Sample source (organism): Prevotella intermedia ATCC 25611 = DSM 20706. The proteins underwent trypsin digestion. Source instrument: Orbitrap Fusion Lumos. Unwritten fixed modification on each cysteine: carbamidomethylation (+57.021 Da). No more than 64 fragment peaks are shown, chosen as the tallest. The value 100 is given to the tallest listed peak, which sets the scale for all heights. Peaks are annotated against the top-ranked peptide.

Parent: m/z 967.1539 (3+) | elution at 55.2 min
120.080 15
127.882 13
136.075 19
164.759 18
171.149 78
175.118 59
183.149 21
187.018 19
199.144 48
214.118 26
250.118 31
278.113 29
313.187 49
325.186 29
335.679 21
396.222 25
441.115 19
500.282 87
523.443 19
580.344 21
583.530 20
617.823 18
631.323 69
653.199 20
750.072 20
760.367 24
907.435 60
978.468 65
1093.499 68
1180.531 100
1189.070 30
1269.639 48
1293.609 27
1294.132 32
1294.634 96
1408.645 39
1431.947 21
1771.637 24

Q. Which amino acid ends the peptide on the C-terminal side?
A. R, that is, arginine.

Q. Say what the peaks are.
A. 175.118: y1 +R | 500.282: y4 +PLD | 631.323: y5 +M | 760.367: y6 +E | 907.435: y7 +F | 978.468: y8 +A | 1093.499: y9 +D | 1180.531: y10 +S | 1293.609: y11 +L | 1408.645: y12 +D | 1189.070: y22(2+) | 1294.132: y24(2+) +PL | 199.144: b2 +VV | 313.187: b3 +N | 580.344: b6 +PLG | 171.149: a2 | 214.118: int VN | 325.186: int NPL | 396.222: int PLGQ | 120.080: immonium F | 1294.634: y24(2+) M+1

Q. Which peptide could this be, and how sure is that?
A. VVNPLGQAIDGKGEIDLSDAFEMPLDR
Assignment confidence: secure

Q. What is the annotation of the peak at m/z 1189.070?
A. Ion y22(2+) is the peak at m/z 1189.070: the last 22 residues (GQAIDGKGEIDLSDAFEMPLDR), charge 2+.

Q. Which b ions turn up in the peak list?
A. b2, b3 and b6.